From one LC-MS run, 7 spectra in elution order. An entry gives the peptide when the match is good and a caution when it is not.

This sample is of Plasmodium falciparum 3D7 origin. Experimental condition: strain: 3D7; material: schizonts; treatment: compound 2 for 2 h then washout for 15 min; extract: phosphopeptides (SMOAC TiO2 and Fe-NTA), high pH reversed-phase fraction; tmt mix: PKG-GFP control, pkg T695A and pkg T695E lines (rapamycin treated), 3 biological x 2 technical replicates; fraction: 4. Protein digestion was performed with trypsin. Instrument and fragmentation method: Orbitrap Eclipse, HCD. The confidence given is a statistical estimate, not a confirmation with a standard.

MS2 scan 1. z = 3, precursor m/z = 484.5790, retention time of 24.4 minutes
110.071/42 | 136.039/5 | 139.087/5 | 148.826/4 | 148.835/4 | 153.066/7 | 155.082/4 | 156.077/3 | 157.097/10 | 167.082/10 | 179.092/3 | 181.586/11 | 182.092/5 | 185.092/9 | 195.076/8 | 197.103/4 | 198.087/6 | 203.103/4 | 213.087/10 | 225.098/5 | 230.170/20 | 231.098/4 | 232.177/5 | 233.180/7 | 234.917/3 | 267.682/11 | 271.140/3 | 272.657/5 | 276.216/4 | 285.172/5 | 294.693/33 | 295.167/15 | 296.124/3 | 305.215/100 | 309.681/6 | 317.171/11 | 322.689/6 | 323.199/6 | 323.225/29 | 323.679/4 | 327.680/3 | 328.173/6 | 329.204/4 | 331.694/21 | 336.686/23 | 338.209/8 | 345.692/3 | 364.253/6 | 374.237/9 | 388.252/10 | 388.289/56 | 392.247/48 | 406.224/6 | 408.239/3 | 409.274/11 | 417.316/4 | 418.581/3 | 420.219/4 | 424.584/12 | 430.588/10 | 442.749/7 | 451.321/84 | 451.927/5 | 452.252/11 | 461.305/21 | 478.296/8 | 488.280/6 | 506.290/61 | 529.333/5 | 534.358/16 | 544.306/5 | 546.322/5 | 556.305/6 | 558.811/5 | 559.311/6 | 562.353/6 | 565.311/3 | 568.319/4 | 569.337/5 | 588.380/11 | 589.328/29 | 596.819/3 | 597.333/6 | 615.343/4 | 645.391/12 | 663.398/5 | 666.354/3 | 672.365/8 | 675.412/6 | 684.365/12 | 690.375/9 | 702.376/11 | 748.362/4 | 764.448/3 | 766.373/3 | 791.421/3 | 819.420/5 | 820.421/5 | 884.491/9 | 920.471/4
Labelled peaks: imm. H = 110.071, y2²⁺ = 294.693, cleaved tag = 305.215, y3-H2O²⁺ = 329.204, y3²⁺ = 338.209, y5-H3PO4²⁺ = 408.239, y1 = 451.321, b1 = 452.252, y2 = 588.380, y3 = 675.412, b5-H3PO4 = 766.373
Candidate peptides:
#1 [TMTpro]-M[Oxidation]SS[Phospho]ASHK[TMTpro], 50%
#2 [TMTpro]-M[Oxidation]S[Phospho]SASHK[TMTpro], 35%
Same sequence; the site is what is uncertain.
From protein: Zinc finger protein, putative (PF3D7_0420000, Q8I1N9)

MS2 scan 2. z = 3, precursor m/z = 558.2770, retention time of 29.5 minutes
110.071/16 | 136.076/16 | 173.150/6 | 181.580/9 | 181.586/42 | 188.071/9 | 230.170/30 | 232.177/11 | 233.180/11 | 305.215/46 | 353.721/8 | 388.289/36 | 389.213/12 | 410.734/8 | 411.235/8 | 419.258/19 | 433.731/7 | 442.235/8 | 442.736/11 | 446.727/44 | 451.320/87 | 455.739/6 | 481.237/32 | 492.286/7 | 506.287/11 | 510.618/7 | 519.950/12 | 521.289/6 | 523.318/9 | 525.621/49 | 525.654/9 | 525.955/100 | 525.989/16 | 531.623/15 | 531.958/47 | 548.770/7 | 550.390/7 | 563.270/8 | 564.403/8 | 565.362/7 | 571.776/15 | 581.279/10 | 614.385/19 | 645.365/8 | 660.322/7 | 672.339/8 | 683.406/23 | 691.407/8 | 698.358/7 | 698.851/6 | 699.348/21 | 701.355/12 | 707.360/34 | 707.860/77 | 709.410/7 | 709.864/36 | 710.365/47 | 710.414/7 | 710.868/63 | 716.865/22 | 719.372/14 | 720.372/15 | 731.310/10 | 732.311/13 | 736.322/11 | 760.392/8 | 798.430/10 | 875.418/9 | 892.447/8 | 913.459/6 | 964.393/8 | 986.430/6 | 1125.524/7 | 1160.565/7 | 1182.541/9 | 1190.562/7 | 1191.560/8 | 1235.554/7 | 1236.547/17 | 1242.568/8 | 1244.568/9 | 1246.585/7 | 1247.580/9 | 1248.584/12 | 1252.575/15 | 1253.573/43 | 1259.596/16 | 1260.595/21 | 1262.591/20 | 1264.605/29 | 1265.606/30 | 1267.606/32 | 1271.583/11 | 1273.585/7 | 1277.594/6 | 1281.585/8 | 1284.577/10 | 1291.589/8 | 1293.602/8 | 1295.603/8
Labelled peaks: imm. Y = 136.076, cleaved tag = 305.215, b4²⁺ = 389.213, b1 = 419.258, b5²⁺ = 446.727, y1 = 451.320, b6-H3PO4²⁺ = 481.237, b2 = 506.287, precursor-H3PO4³⁺ = 525.621, y2 = 614.385, b3-NH3 = 645.365, y3-H3PO4 = 683.406, b4-NH3 = 760.392, y4-H3PO4 = 798.430, b5-NH3 = 875.418, b5 = 892.447, y5-H3PO4 = 913.459
Candidate peptides:
#1 [TMTpro]-NSRDDS[Phospho]YK[TMTpro], 99%
Error: -1.4 ppm | Matched intensity: 23% | From protein: Nucleoside transporter 2 (PF3D7_0824400, Q8IB78)

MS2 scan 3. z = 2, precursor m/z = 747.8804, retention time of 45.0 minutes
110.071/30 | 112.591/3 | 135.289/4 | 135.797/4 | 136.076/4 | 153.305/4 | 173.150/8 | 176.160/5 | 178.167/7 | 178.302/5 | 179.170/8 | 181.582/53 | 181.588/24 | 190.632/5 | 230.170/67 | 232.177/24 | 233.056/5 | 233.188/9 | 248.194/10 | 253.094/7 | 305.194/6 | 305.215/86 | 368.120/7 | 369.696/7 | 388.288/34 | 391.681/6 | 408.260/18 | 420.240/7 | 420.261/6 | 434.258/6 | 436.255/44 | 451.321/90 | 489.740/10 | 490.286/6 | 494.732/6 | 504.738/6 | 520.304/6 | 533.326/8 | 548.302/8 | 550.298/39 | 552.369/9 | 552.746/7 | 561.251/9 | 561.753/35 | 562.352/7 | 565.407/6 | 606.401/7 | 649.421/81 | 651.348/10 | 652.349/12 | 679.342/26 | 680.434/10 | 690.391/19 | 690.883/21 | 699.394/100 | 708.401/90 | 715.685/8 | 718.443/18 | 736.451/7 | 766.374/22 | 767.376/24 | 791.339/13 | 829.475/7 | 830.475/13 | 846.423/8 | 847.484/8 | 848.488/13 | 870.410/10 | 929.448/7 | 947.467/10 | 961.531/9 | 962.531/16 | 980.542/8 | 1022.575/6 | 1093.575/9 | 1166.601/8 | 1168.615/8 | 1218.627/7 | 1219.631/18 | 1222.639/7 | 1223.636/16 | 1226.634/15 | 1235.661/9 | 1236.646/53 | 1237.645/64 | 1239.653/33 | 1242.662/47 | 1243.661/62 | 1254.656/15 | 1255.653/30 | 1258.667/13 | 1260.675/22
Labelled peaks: cleaved tag = 305.215, a1 = 408.260, b1 = 436.255, y1 = 451.321, b2 = 550.298, y2 = 552.369, y3 = 649.421, a3 = 651.348, b3 = 679.342, y4-H3PO4 = 718.443, y5-H3PO4 = 847.484, y6-H3PO4 = 961.531
Candidate peptides:
#1 [TMTpro]-MNES[Phospho]PTK[TMTpro], 98%
Error: +1.1 ppm | Matched intensity: 25% | From protein: RNA helicase (PF3D7_1231600, Q8I5A4)

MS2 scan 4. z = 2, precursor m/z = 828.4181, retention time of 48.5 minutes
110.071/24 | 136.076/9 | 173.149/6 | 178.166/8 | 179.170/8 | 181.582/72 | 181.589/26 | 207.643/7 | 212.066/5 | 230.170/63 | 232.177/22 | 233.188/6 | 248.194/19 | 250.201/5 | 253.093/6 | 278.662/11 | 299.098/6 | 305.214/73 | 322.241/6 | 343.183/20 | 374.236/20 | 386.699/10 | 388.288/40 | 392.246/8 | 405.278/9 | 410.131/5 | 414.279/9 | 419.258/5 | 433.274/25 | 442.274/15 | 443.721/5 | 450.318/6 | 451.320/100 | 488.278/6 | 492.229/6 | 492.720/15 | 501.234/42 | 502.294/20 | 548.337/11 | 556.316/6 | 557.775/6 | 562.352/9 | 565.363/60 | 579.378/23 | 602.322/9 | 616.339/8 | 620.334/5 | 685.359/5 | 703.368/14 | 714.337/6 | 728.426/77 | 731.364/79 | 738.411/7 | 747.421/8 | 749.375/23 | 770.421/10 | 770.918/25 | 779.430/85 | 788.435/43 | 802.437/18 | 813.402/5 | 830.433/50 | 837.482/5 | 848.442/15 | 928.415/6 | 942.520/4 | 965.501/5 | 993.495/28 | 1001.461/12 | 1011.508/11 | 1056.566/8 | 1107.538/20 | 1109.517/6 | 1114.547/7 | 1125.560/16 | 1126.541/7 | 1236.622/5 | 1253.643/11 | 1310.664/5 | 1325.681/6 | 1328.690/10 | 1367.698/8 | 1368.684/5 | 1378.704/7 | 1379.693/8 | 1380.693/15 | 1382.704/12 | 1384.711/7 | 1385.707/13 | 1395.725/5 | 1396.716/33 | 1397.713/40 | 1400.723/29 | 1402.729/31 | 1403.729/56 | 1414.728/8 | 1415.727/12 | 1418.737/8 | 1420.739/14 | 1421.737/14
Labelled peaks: imm. Y = 136.076, cleaved tag = 305.214, a1 = 405.278, b1 = 433.274, y1 = 451.320, b2-H3PO4 = 502.294, y2-NH3 = 548.337, y2 = 565.363, b3-H3PO4 = 616.339, y3 = 728.426, b4-H3PO4 = 731.364, precursor-H3PO4²⁺ = 779.430, b5-H3PO4 = 830.433, b5 = 928.415, y5 = 942.520, b6-H3PO4 = 993.495, y6 = 1056.566, b7-H3PO4 = 1107.538
Candidate peptides:
#1 [TMTpro]-QS[Phospho]NDVYNK[TMTpro], 99%
Error: +0.2 ppm | Matched intensity: 36% | From protein: Protein phosphatase PPM12, putative (PF3D7_0704800, Q8IC22)

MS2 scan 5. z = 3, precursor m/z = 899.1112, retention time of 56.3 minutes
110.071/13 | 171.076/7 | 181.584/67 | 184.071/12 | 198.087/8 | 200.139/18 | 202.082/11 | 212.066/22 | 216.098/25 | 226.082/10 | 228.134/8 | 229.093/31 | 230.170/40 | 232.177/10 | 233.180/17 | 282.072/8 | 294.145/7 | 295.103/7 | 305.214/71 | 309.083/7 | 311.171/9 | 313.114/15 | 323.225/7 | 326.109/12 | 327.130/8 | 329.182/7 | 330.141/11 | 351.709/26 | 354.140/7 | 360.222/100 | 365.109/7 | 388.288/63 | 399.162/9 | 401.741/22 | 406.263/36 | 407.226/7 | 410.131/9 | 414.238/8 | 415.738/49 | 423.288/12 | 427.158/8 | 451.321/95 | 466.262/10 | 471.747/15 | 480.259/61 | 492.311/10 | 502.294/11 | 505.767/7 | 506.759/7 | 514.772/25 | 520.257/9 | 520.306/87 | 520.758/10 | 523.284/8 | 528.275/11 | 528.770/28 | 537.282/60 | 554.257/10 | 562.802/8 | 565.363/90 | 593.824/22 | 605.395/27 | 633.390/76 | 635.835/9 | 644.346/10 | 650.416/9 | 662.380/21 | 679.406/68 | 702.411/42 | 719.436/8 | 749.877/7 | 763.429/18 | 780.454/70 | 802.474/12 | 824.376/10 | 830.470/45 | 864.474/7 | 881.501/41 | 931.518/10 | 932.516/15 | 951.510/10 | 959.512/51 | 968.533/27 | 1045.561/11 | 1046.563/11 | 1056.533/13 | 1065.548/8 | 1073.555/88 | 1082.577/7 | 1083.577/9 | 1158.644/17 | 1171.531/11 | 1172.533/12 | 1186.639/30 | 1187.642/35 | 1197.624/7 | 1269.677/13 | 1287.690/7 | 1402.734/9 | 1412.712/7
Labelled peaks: int. NS-H2O = 184.071, int. TN-H2O = 198.087, int. NI-CO = 200.139, int. NS = 202.082, int. TN = 216.098, int. NI = 228.134, int. NN = 229.093, cleaved tag = 305.214, int. NIT-H2O = 311.171, int. NIT = 329.182, int. TNN = 330.141, b1 = 406.263, y1 = 451.321, a2 = 492.311, b2-H2O = 502.294, b2 = 520.306, y2 = 565.363, a3 = 605.395, b3 = 633.390, y3-NH3 = 662.380, y3 = 679.406, b4-H3PO4 = 702.411, y4-NH3 = 763.429, y4 = 780.454, b5-H3PO4 = 830.470, y5-NH3 = 864.474, y5 = 881.501, y6-NH3 = 951.510, b6-H3PO4 = 959.512, y6 = 968.533, y7-NH3 = 1065.548, b7-H3PO4 = 1073.555, y7 = 1082.577, y7 iso1 = 1083.577, b7 = 1171.531, b7 iso1 = 1172.533, b8-H3PO4 = 1186.639, b8-H3PO4 iso1 = 1187.642, b9-H3PO4 = 1287.690
Candidate peptides:
#1 [TMTpro]-TNIS[Phospho]QENITNNNSTTNNK[TMTpro], 99%
Error: +0.4 ppm | Matched intensity: 54% | From protein: Zinc finger protein, putative (PF3D7_1008100, Q8IJW2)

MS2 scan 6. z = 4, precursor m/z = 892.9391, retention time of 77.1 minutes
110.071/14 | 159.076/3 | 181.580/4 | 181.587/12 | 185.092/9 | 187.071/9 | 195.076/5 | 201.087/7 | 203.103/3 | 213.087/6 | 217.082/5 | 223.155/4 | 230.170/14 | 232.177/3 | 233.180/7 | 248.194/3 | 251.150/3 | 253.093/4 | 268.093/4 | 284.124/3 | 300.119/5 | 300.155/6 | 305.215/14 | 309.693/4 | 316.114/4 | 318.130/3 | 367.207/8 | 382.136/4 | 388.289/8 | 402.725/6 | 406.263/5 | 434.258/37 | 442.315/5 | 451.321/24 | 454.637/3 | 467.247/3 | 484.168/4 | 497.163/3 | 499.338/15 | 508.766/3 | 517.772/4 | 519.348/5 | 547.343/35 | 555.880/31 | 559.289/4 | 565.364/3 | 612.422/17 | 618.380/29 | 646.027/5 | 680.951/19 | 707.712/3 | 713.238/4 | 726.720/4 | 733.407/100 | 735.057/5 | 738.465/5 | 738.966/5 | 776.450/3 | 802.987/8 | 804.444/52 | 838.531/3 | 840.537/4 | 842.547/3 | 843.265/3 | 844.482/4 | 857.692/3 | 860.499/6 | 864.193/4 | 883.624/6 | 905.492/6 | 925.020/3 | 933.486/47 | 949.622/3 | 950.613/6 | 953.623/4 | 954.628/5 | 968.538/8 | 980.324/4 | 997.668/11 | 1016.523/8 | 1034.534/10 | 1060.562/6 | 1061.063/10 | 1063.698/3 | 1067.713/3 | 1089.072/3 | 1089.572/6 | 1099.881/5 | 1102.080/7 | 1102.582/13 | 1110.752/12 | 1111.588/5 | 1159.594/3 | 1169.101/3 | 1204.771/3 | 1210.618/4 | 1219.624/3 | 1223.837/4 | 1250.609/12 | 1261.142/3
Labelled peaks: imm. H = 110.071, int. AD-CO = 159.076, int. TT-H2O = 185.092, int. AD = 187.071, int. AE = 201.087, int. TT = 203.103, int. TD = 217.082, int. HI-CO = 223.155, int. HI = 251.150, int. DH = 253.093, int. TTD-H2O = 300.119, int. LAD = 300.155, cleaved tag = 305.215, int. DAE = 316.114, int. TTD = 318.130, int. EDH = 382.136, a1 = 406.263, b1 = 434.258, y2²⁺ = 442.315, y1 = 451.321, int. DEDH = 497.163, y3²⁺ = 499.338, a2 = 519.348, b2 = 547.343, y4²⁺ = 555.880, y5²⁺ = 612.422, b3 = 618.380, y11³⁺ = 646.027, y6²⁺ = 680.951, b4 = 733.407, y7²⁺ = 738.465, y7²⁺ iso1 = 738.966, a5 = 776.450, y8²⁺ = 802.987, b5 = 804.444, y9²⁺ = 860.499, y2 = 883.624, a6 = 905.492, y10²⁺ = 925.020, b6 = 933.486, y11²⁺ = 968.538, y3 = 997.668, b7-H2O = 1016.523, b7 = 1034.534, y13-H3PO4²⁺ = 1060.562, y13-H3PO4²⁺ iso1 = 1061.063, y4 = 1110.752, y5 = 1223.837, b9 = 1250.609
Candidate peptides:
#1 [TMTpro]-ELADAETTDTS[Phospho]DSEDEDHIINK[TMTpro]K[TMTpro], 80%
#2 [TMTpro]-ELADAETTDTSDS[Phospho]EDEDHIINK[TMTpro]K[TMTpro], 10%
Same sequence; the site is what is uncertain.
From protein: Sporozoite and liver stage tryptophan-rich protein, putative (PF3D7_0830500, Q8IBD1)

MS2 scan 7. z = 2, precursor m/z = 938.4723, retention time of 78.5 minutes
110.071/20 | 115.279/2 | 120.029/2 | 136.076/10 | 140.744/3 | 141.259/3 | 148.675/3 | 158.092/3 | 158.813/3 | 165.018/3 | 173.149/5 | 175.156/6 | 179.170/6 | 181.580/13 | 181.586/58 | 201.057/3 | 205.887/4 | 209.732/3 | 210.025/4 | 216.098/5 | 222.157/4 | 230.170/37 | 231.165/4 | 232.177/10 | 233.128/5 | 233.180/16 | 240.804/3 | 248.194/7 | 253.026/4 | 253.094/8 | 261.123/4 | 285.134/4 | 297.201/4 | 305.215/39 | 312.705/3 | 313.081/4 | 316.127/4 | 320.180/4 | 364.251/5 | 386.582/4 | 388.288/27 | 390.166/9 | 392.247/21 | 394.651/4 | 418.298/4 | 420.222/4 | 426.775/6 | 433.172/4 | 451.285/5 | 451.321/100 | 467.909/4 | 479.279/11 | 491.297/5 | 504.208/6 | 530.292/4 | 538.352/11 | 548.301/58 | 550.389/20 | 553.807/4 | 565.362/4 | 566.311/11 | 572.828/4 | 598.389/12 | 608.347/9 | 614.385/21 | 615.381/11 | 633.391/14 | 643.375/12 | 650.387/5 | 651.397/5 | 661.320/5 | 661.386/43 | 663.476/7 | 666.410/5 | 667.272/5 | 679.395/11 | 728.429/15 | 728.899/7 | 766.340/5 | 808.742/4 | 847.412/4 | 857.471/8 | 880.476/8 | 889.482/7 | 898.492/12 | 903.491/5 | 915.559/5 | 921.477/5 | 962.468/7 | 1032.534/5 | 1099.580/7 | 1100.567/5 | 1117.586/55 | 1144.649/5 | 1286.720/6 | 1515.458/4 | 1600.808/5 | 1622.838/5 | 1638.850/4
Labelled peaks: imm. Y = 136.076, cleaved tag = 305.215, a1 = 364.251, int. PYE = 390.166, b1 = 392.247, a2 = 451.285, y1 = 451.321, b2 = 479.279, int. PYEN = 504.208, b3-H3PO4 = 548.301, y2 = 614.385, b4-H3PO4 = 661.386, int. PYENY = 667.272, y3 = 728.429, y4 = 857.471, precursor-H3PO4²⁺ = 889.482, y6-H2O = 1099.580, y6-NH3 = 1100.567, y6 = 1117.586
Candidate peptides:
#1 [TMTpro]-SSS[Phospho]IPYENYK[TMTpro], 98%
Error: -0.6 ppm | Matched intensity: 42% | From protein: Major facilitator superfamily domain-containing protein, putative (PF3D7_1428200, Q8ILI3)